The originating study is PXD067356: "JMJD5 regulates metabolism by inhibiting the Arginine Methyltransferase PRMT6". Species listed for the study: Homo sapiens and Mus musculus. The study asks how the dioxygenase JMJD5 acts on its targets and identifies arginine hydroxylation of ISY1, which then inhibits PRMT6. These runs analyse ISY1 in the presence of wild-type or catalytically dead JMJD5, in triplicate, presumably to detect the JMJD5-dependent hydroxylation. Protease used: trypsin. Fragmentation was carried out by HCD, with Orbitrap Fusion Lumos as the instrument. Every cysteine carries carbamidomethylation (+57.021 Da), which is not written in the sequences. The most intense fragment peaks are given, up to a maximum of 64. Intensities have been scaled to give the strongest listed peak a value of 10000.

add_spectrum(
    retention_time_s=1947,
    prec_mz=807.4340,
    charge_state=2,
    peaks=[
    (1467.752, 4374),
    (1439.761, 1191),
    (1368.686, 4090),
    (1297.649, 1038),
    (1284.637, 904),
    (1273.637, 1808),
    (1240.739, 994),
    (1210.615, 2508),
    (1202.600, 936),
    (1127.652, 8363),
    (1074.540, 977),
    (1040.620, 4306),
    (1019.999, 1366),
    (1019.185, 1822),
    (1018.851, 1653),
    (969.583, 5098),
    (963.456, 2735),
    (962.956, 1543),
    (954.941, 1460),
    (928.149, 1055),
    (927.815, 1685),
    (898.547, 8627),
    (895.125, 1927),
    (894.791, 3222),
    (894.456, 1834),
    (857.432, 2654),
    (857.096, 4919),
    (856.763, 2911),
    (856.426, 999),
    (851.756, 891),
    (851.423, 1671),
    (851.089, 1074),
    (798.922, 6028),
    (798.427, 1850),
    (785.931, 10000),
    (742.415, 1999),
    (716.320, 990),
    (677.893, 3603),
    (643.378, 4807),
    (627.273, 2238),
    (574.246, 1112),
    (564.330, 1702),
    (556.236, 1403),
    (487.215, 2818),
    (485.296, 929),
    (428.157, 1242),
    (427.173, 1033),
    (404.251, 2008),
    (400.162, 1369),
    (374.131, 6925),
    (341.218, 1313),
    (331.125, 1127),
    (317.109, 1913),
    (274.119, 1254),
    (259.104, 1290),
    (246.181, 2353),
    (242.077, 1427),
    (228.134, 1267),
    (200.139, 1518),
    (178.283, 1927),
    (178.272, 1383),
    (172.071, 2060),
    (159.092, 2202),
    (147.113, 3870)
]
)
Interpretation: [Carbamyl]-SEGGLSAAPARAVSAVK 90%
Mods: carbamylation on the N-terminus
Calculated mass: 1612.8533 Da
Bonds covered: 12 of 16
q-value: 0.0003
Observed mass: 1612.853 Da
Order taken from the database: P9-V13
Assignments: y9 (898.55) | y12 (1127.65) | b4 (374.13) | parent-NH3(2+) (798.92) | y10 (969.58) | b16 (1467.75) | y11 (1040.62) | b15 (1368.69) | y1 (147.11) | y15(2+) (677.89) | b5 (487.22) | b13 (1210.62) | y2 (246.18) | b7-H2O (627.27) | y4 (404.25) | y16(2+) (742.42) | b3 (317.11) | parent-H2O(2+) (798.43) | y12(2+) (564.33) | b2-H2O (242.08) | b6-H2O (556.24) | internal-GGL (228.13) | a16 (1439.76) | b6 (574.25) | b14 (1297.65) | y13 (1240.74) | b8 (716.32) | y10(2+) (485.30)